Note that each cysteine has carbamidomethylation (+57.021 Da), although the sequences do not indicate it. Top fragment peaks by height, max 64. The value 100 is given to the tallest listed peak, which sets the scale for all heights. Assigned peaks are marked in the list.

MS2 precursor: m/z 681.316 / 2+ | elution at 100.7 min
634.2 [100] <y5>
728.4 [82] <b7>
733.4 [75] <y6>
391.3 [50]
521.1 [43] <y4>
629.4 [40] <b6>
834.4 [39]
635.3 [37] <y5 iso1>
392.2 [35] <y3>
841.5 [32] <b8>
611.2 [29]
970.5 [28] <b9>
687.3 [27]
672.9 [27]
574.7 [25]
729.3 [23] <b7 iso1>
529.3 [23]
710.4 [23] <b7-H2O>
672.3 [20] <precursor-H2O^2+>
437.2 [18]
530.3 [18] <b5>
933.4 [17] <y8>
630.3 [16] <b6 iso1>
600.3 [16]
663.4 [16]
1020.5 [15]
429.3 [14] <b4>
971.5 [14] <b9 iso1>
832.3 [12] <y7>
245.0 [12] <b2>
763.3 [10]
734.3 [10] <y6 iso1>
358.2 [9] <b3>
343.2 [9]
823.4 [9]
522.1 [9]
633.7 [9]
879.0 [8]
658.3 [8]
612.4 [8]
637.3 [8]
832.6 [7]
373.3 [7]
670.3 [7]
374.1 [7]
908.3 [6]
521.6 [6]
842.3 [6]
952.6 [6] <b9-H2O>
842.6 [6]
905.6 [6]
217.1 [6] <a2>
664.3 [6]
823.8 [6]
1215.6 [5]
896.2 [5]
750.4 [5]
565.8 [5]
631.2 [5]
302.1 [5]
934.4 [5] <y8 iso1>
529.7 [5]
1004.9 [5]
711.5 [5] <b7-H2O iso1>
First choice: DELATVVLEDEE - secure, 99%
Modified residues: none | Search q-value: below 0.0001 | Protein match: Ribosomal subunit interface protein (AB1Y20_003707, A0AB34J4M6) | Residues: 148-159 | Organism: Prymnesium parvum

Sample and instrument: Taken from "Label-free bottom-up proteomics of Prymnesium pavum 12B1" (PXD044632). Organism: Prymnesium parvum. Conditions of this sample: strain: 12B1; material: lyophilized cell pellet; extract: tryptic peptides (urea/SDS lysate). Protein cleavage by trypsin. Fragmentation was carried out by CID, with Orbitrap Fusion as the instrument. Fragment tolerance: 0.5 m/z.